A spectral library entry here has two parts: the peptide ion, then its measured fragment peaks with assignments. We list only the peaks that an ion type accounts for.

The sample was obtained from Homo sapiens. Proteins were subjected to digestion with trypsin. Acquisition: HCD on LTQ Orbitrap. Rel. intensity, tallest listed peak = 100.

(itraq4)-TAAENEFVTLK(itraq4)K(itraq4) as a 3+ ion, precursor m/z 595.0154
120.081	41 immonium F,
145.108	38 tag ion,
218.163	8 a1+,
246.157	9 b1+,
291.215	100 y1+,
317.195	8 b2+,
338.751	10 y3++,
388.232	23 b3+,
389.276	42 y4++,
438.811	21 y5++,
512.344	25 y6++,
517.274	22 b4+,
563.413	43 y2+,
589.345	16 prec-NH3+++,
631.317	28 b5+,
633.888	8 y8++,
676.498	26 y3+,
760.359	40 b6+,
777.544	42 y4+,
876.609	10 y5+
P(correct): 0.99

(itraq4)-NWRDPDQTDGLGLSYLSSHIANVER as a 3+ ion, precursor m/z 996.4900
110.071	64 immonium H,
136.076	59 immonium Y,
145.108	27 tag ion,
175.118	23 y1+,
185.091	16 int(DP-CO),
213.087	17 int(DP),
358.685	17 b4++,
464.724	26 b6++,
517.273	14 y4+,
588.311	100 y5+,
601.334	14 b3+,
627.783	16 b9-H2O++,
636.790	55 b9++,
665.302	26 b10++,
699.337	14 b4-NH3+,
701.394	37 y6+,
716.359	54 b4+,
721.844	12 b11++,
750.355	26 b12++,
750.853	32 b12++ iso1,
838.449	20 y7+
P(correct): 0.99

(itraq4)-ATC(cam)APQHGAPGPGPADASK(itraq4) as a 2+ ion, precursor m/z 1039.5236
110.071	11 immonium H,
155.081	6 int(PG),
188.155	6 a1+,
216.149	7 b1+,
226.118	4 int(PQ),
284.124	3 int(PAD),
291.218	31 y1+,
317.197	11 b2+,
360.241	4 y2-H2O+,
378.249	37 y2+,
431.276	5 y3-H2O+,
438.198	5 int(PGPAD),
449.234	15 a3+,
449.286	100 y3+,
463.242	6 y9-H2O++,
477.225	15 b3+,
520.269	6 a4+,
548.263	27 b4+,
564.313	12 y4+,
653.342	4 y13++,
732.404	9 y6+,
773.373	11 b6+,
789.424	4 y7+,
886.477	5 y8+
P(correct): 0.99

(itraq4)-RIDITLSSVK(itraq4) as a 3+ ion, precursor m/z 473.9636
145.108	14 tag ion,
151.109	14 b1++,
265.164	90 b3++,
274.188	4 y1-NH3+,
291.215	100 y1+,
301.211	5 b1+,
321.706	4 b4++,
363.225	25 b5-H2O++,
372.232	4 b5++,
390.284	59 y2+,
397.269	3 b2-NH3+,
414.296	3 b2+,
428.772	4 b6++,
459.306	4 y3-H2O+,
463.285	5 b7-H2O++,
468.287	3 prec-NH3+++,
477.316	61 y3+,
512.294	13 b3-NH3+,
529.322	56 b3+,
546.338	7 y4-H2O+,
564.348	73 y4+,
642.406	19 b4+,
659.427	3 y5-H2O+,
677.432	12 y5+,
715.459	4 a5+,
725.443	33 b5-H2O+,
743.454	22 b5+,
828.544	2 a6+,
856.537	4 b6+
P(correct): 0.99

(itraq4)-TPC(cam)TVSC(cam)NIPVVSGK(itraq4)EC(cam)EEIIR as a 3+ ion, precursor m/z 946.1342
133.043	14 immonium C(cam),
145.109	67 tag ion,
158.092	8 y1-NH3+,
175.119	16 y1+,
218.162	100 a1+,
246.157	26 b1+,
341.128	32 int(PC(cam)T-H2O),
359.139	10 int(PC(cam)T),
401.287	27 y3+,
475.247	8 a3+,
503.240	17 b3+,
530.330	26 y4+,
586.278	25 b4-H2O+,
604.290	8 b4+,
639.335	12 y9++,
682.852	27 y10++,
685.347	21 b5-H2O+,
703.354	24 b5+,
732.391	19 y11++,
732.887	20 y11++ iso1,
772.382	9 b6-H2O+,
830.448	25 y13++,
830.947	29 y13++ iso1
P(correct): 0.90